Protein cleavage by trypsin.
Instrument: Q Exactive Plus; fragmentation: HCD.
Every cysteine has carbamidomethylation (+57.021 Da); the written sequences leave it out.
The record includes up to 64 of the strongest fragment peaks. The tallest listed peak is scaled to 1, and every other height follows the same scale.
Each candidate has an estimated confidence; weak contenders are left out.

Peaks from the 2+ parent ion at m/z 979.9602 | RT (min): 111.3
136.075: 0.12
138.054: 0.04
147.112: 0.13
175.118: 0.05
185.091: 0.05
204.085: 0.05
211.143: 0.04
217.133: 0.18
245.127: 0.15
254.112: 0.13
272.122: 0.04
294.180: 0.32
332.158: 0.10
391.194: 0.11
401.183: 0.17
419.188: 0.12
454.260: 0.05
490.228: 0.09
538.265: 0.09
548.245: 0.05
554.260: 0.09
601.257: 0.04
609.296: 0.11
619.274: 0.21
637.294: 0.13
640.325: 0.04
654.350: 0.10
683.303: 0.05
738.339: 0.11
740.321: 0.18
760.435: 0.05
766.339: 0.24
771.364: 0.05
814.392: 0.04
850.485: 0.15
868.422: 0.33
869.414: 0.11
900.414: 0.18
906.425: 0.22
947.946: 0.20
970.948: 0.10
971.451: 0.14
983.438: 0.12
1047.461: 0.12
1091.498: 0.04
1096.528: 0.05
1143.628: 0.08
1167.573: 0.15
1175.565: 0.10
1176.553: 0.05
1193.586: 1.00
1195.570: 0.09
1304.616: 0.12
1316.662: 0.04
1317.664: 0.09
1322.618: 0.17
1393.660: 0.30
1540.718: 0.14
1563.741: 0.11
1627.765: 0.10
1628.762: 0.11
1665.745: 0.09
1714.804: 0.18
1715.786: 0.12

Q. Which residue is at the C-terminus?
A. K = lysine.

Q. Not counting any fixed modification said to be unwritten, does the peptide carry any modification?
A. No, none.

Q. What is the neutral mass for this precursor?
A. 1957.906 Da; that is (m/z − 1.00728) times 2.

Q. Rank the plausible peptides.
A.
* FPSSFAEPLDKGEMEFK 0.99

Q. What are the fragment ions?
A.
- y1+, 147.112
- internal PS, 185.091
- internal PL, 211.143
- a2+, 217.133
- b2+, 245.127
- internal PSS-H2O, 254.112
- internal PSS, 272.122
- y2+, 294.180
- b3+, 332.158
- a4+, 391.194
- b4-H2O+, 401.183
- b4+, 419.188
- internal PLDK, 454.260
- internal PSSFA, 490.228
- b5-H2O+, 548.245
- y4+, 554.260
- a6+, 609.296
- b6-H2O+, 619.274
- b6+, 637.294
- internal PLDKGE, 640.325
- y5+, 683.303
- a7+, 738.339
- y6+, 740.321
- b7+, 766.339
- y14++, 814.392
- y7+, 868.422
- y16++, 906.425
- precursor-H2O++, 970.948
- precursor-NH3++, 971.451
- y8+, 983.438
- b10+, 1091.498
- y9+, 1096.528
- y10-H2O+, 1175.565
- y10-NH3+, 1176.553
- y10+, 1193.586
- y11-H2O+, 1304.616
- y11+, 1322.618
- y12+, 1393.660
- y13+, 1540.718
- y14+, 1627.765
- y14+ isotope, 1628.762
- b15+, 1665.745
- y15+, 1714.804

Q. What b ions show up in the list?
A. b2, b3, b4, b6, b7, b10 and b15.